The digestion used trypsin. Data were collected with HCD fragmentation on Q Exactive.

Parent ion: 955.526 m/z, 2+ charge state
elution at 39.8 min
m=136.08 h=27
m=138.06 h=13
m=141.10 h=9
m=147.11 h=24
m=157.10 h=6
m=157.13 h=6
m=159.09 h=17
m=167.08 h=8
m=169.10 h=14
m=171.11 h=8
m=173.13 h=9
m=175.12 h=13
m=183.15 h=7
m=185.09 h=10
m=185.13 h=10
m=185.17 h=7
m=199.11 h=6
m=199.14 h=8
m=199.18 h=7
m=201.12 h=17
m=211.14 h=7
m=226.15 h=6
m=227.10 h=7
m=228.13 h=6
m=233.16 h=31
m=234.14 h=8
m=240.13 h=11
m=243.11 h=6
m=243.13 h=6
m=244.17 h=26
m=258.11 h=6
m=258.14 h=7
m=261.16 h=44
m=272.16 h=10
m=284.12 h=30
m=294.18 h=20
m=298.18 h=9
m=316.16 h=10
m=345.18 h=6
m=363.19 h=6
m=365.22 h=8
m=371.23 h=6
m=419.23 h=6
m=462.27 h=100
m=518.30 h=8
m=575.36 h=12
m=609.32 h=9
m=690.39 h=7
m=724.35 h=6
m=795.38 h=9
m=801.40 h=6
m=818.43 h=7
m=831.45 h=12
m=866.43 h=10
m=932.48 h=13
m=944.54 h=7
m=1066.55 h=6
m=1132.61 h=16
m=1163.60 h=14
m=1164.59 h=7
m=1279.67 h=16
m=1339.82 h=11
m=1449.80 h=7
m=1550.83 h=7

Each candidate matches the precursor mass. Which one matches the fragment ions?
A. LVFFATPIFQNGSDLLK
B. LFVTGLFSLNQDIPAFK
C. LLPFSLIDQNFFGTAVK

Chosen: B (LFVTGLFSLNQDIPAFK). Matched ions (b and y): 2 for A, 14 for B and 1 for C.

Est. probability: 0.99
Peak identities:
m/z 147.11: y(1)
m/z 294.18: y(2)
m/z 365.22: y(3)
m/z 462.27: y(4)
m/z 575.36: y(5)
m/z 690.39: y(6)
m/z 818.43: y(7)
m/z 932.48: y(8)
m/z 1132.61: y(10)
m/z 1279.67: y(11)
m/z 1449.80: y(13)
m/z 1550.83: y(14)
m/z 261.16: b(2)
m/z 518.30: b(5)
m/z 233.16: a(2)
m/z 141.10: int PA-CO
m/z 169.10: int PA
m/z 171.11: int GL
m/z 173.13: int VT-CO
m/z 183.15: int IP-CO
m/z 201.12: int VT
m/z 211.14: int IP
m/z 228.13: int LN
m/z 240.13: int VTG-H2O
m/z 243.11: int NQ
m/z 258.14: int VTG
m/z 272.16: int TGL
m/z 316.16: int PAF
m/z 371.23: int VTGL
m/z 419.23: int TGLF